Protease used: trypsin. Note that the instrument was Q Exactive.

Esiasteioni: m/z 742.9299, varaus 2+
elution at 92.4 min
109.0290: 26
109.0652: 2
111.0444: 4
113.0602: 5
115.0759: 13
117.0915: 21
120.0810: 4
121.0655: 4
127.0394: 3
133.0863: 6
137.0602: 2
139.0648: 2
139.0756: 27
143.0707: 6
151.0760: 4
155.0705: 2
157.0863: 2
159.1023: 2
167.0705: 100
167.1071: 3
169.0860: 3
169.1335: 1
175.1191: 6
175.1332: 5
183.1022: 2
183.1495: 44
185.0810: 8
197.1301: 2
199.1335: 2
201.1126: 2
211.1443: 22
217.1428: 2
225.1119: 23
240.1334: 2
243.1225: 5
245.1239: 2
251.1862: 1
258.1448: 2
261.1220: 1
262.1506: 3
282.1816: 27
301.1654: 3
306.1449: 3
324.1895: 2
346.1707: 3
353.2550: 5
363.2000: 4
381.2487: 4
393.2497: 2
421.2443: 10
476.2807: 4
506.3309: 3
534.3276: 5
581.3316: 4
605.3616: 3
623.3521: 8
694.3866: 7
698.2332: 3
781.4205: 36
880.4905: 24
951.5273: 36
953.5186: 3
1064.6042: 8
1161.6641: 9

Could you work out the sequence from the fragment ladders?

The uncharged mass of the precursor at m/z 742.9299 (2+) is 1483.845 Da.

Starting from water plus a proton (19.018), the y series reads from the C-terminus:
y1 175.1191: +156.1013 = R
y2 262.1506: +87.0315 = S
y3 363.2000: +101.0494 = T
y4 476.2807: +113.0807 = L/I
y5 623.3521: +147.0714 = F
y6 694.3866: +71.0345 = A
y7 781.4205: +87.0339 = S
y8 880.4905: +99.0700 = V
y9 951.5273: +71.0368 = A
y10 1064.6042: +113.0769 = L/I
y11 1161.6641: +97.0599 = P
The last y ion falls 323.19 short of MH+, which corresponds to a gap (residues unknown)

b series, read from the N-terminus, starting from a proton (1.007):
b? 324.1895: +323.1822 = a gap (residues unknown)
b? 421.2443: +97.0548 = P
b? 534.3276: +113.0833 = L/I
b? 605.3616: +71.0340 = A

Combined: (323.1822 Da)PLAVSAFLTSR. These steps give only the mass of each gap. Read L as L or I.

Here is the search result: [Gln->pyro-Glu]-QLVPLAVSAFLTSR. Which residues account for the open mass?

323.1822 = [Gln->pyro-Glu]-QLV (calculated 323.185)
Its calculated mass is 1483.840 Da, and the precursor gives 1483.845.

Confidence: 99%
What each peak is: imm. F (120.0810); y(1) (175.1191); a(2) (197.1301); int(AVS-H2O) (240.1334); y(2)-NH3 (245.1239); int(AVS) (258.1448); y(2) (262.1506); int(PLA) (282.1816); int(SAF) (306.1449); b(3) (324.1895); y(3)-NH3 (346.1707); y(3) (363.2000); int(VPLA) (381.2487); a(4) (393.2497); b(4) (421.2443); y(4) (476.2807); a(5) (506.3309); b(5) (534.3276); y(11)++ (581.3316); b(6) (605.3616); y(5) (623.3521); y(6) (694.3866); y(7) (781.4205); y(8) (880.4905); y(9) (951.5273); y(10) (1064.6042); y(11) (1161.6641)